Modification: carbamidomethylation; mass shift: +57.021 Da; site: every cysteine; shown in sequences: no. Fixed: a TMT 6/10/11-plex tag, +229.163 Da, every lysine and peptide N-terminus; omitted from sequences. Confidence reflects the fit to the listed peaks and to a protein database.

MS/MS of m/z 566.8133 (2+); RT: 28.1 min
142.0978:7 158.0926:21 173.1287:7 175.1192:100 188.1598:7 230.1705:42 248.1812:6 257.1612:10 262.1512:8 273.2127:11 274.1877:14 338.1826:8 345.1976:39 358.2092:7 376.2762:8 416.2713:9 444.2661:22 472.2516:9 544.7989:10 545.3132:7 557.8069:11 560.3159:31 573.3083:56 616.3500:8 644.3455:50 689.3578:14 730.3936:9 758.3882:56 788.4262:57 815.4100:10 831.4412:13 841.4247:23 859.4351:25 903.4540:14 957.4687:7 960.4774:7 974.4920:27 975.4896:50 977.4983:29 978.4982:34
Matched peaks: y1-17 at 158.0926 | y1 at 175.1192 | whole tag at 230.1705 | y2-17 at 257.1612 | y2 at 274.1877 | b1 at 345.1976 | y3-17 at 358.2092 | a2 at 416.2713 | b2 at 444.2661 | y4-17 at 472.2516 | a3 at 545.3132 | p-18^2 at 557.8069 | y5 at 560.3159 | b3 at 573.3083 | a4 at 616.3500 | b4 at 644.3455 | y6 at 689.3578 | a5 at 730.3936 | b5 at 758.3882 | y7 at 788.4262 | a6 at 831.4412 | b6-18 at 841.4247 | b6 at 859.4351
Top hit: DVEANTVR
Match confidence: very high, 99%
Modified residues: only the fixed ones
Chemical formula: C44[13C]4H82N13[15N]O17
Matched intensity: 72%
Bonds covered: 7 of 7
Species: Mus musculus
Observed mass: 1131.612 Da

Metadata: The sample originates from Mus musculus. Recorded for this sample: material: spinal cord, Triton X-100 insoluble fraction; extract: 0.5% Triton X-100 insoluble fraction. Digestion protease: trypsin. Run on Orbitrap Fusion Lumos.